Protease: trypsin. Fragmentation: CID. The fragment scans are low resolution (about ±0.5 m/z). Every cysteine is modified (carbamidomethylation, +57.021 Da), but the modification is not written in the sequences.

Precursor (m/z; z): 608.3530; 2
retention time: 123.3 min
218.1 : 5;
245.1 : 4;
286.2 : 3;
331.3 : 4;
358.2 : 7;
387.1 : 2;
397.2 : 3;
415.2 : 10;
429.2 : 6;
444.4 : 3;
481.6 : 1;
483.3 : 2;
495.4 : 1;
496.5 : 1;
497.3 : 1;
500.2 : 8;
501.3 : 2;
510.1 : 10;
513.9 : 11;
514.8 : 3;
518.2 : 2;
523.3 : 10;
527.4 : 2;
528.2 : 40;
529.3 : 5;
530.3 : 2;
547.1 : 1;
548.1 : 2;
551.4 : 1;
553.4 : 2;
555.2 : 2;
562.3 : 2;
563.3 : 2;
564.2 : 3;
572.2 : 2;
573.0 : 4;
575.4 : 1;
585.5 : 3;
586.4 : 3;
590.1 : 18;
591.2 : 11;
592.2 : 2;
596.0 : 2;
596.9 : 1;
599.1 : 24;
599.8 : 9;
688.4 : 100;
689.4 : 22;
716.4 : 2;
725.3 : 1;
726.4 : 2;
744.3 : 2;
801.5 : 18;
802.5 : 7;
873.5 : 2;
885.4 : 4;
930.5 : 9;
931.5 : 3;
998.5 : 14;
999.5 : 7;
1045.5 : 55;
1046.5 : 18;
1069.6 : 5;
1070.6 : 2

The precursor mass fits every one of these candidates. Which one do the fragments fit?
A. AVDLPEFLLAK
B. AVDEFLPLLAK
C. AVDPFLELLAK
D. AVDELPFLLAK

Option D, AVDELPFLLAK. Matching b and y ions: 13 for A, 14 for B, 12 for C and 16 for D.

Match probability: 99%
Ion assignments: 218.1 y2; 286.2 b3; 331.3 y3; 397.2 b4-H2O; 415.2 b4; 444.4 y4; 500.2 a5; 510.1 b5-H2O; 523.3 y9²⁺; 528.2 b5; 529.3 b5+i; 573.0 y10²⁺; 599.1 p-H2O²⁺; 688.4 y6; 689.4 y6+i; 801.5 y7; 802.5 y7+i; 885.4 b8; 930.5 y8; 931.5 y8+i; 998.5 b9; 999.5 b9+i; 1045.5 y9; 1046.5 y9+i; 1069.6 b10; 1070.6 b10+i